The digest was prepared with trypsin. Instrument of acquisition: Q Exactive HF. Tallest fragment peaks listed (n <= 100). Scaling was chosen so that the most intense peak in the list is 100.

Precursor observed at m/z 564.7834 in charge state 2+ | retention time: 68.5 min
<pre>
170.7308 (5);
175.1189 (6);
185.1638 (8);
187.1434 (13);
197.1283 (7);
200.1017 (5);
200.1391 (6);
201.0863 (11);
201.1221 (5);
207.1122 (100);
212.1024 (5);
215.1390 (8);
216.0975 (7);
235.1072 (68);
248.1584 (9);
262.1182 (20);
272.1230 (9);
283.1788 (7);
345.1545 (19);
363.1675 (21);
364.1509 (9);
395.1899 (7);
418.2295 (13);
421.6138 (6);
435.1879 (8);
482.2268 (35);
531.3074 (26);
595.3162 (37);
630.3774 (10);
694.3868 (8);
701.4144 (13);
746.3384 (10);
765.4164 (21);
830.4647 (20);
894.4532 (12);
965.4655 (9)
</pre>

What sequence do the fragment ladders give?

Converting the precursor at m/z 564.7834 (2+) to neutral mass gives 1127.552 Da.

Stepping through the y ions from the C-terminus, beginning from water plus a proton (19.018):
y2 248.1584: +229.1406 = tentatively K + T, order unknown
y3 395.1899: +147.0315 = M(+15.99)
y4 482.2268: +87.0369 = S
y5 595.3162: +113.0894 = L/I
y6 694.3868: +99.0706 = V
y7 765.4164: +71.0296 = A
y8 894.4532: +129.0368 = E
From: last y ion; to: whole peptide (MH+); difference: 234.11 = tentatively A + Y, or F + S, or H + P, order unknown

The b series goes from the N-terminus, and its starting value is a proton (1.007):
b2 235.1072: +234.0999 = tentatively A + Y, or F + S, or H + P, order unknown
b3 364.1509: +129.0437 = E
b4 435.1879: +71.0370 = A

The steps fix [234.0999 Da]EAVLSM(+15.99)[229.1406 Da], where a mass stands for residues that they leave open. Read L as L or I.

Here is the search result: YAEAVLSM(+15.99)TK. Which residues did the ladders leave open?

The gap of 234.0999 is YA, calculated 234.100.
The gap of 229.1406 is TK, calculated 229.143.
Whole peptide: calculated 1127.553 Da, measured 1127.552.

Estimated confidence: 0.99
Peak assignments: 248.1584 y2 +TK, 395.1899 y3 +M(+15.99), 482.2268 y4 +S, 595.3162 y5 +L, 694.3868 y6 +V, 765.4164 y7 +A, 894.4532 y8 +E, 235.1072 b2 +YA, 364.1509 b3 +E, 435.1879 b4 +A, 418.2295 y4-CH4SO, 630.3774 y6-CH4SO, 701.4144 y7-CH4SO, 830.4647 y8-CH4SO, 207.1122 a2, 201.0863 internal AE, 201.1221 internal LS, 272.1230 internal AEA